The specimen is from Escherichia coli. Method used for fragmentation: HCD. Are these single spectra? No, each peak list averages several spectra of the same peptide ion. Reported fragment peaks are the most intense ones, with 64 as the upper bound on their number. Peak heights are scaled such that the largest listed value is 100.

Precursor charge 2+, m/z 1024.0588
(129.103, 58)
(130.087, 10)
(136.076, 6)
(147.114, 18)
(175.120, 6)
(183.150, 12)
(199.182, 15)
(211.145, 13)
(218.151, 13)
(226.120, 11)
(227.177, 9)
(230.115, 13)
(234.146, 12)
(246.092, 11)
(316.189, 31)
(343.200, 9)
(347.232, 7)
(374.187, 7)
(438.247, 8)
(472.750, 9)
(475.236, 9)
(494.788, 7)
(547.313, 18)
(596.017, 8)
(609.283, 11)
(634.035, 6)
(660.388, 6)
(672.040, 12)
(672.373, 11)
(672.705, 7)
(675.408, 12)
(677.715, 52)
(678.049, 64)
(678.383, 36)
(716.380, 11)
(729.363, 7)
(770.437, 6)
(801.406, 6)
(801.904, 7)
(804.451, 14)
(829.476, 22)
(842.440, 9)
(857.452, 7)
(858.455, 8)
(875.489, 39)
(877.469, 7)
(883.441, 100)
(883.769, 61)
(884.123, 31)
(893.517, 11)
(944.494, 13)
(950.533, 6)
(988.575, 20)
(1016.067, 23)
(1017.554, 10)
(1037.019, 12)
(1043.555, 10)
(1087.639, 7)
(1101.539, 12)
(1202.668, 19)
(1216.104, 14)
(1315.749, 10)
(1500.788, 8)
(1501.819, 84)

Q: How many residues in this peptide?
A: A total of 18 residues.

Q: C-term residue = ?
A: K, that is, lysine.

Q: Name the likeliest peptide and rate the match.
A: M(+15.99)NKTQLIDVIAEKAELSK [99%]

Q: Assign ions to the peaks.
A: 129.103 y1-H2O | 875.489 y8 | 829.476 y15++ | 988.575 y9 | 1202.668 y11 | 547.313 y5 | 147.114 y1 | 804.451 y7 | 675.408 y6 | 234.146 y2 | 893.517 y16++ | 1315.749 y12 | 130.087 y1-NH3 | 343.200 int(TQL) | 842.440 b15-NH3++ | 858.455 y8-NH3 | 1087.639 y10 | 347.232 y3 | 494.788 y9++ | 770.437 y14-NH3++ | 950.533 y17++

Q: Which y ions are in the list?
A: y1, y2, y3, y5, y6, y7, y8, y9, y10, y11, y12, y15, y16 and y17.

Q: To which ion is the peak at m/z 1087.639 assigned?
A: The signal at m/z 1087.639 is annotated y10: the last 10 residues (VIAEKAELSK), charge 1+.

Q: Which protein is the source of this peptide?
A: DNA-binding protein HU-alpha (hupA, P0ACF0), residues 1 to 18.